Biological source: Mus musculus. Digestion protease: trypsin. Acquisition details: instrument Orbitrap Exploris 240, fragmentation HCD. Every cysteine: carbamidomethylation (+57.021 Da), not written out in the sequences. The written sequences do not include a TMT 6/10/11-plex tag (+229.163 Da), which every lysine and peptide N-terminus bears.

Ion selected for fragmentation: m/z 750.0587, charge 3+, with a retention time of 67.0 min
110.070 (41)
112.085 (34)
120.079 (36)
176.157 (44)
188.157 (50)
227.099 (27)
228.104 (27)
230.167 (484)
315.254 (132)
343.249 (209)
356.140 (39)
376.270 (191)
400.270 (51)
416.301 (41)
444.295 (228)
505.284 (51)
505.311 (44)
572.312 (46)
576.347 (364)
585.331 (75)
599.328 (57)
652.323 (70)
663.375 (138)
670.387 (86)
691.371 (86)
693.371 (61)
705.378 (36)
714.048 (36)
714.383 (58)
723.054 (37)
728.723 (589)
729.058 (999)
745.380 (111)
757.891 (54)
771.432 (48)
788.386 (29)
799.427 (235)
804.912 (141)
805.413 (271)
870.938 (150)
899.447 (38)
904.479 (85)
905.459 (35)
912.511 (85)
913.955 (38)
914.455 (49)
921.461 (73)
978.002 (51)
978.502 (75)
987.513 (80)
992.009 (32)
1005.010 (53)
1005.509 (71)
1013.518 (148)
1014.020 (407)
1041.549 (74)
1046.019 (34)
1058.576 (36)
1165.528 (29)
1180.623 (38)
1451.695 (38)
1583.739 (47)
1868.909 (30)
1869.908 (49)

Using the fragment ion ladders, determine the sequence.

A neutral mass of 2247.154 Da follows from the precursor at m/z 750.0587 with charge 3+.

Beginning at water plus a proton (19.018), read the y ions from the C-terminus:
y1 376.270: +357.252 = K(+229.16)
y2 505.311: +129.041 = E
y3 576.347: +71.036 = A
y4 691.371: +115.024 = D
y5 805.413: +114.042 = N
y6 904.479: +99.066 = V
MH+ exceeds the last y ion by 1343.68, corresponding to a stretch of undetermined residues

b ladder, starting at 1.007 for a proton, read from the N-terminus:
b1 343.249: +342.242 = L/I with the terminal +229.16
b2 444.295: +101.046 = T
b4 670.387: +226.092 = possibly E + P (order not shown)
b5 799.427: +129.040 = E
b6 912.511: +113.084 = L/I
b7 1041.549: +129.038 = E

Given the precursor mass, the b ion at 1041.549 and the y ion at 904.479 break bonds that are 303.14 apart: possibly M(+15.99) + R (order not shown)

Putting the steps together: LT[gap 226.092]ELE[gap 303.14]VNDAEK. This is not a full sequence. L stands for leucine or isoleucine, which have the same mass.

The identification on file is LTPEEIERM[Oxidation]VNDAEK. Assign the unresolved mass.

- PE: calculated 226.095, observed 226.092
- RM[Oxidation]: calculated 303.137, observed 303.14
The peptide's calculated mass is 2247.182 Da.

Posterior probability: 99%
Annotated peaks: 112.085 immonium R-NH3; 230.167 tag ion; 315.254 a1; 343.249 b1; 356.140 internal PEE; 376.270 y1; 416.301 a2; 444.295 b2; 505.311 y2; 576.347 y3; 599.328 b8++; 670.387 b4; 691.371 y4; 728.723 prec-CH4SO+++; 729.058 prec-CH4SO+++ iso1; 771.432 a5; 788.386 y5-NH3; 799.427 b5; 805.413 y5; 904.479 y6; 912.511 b6; 987.513 y7-CH4SO; 1041.549 b7; 1180.623 b8-NH3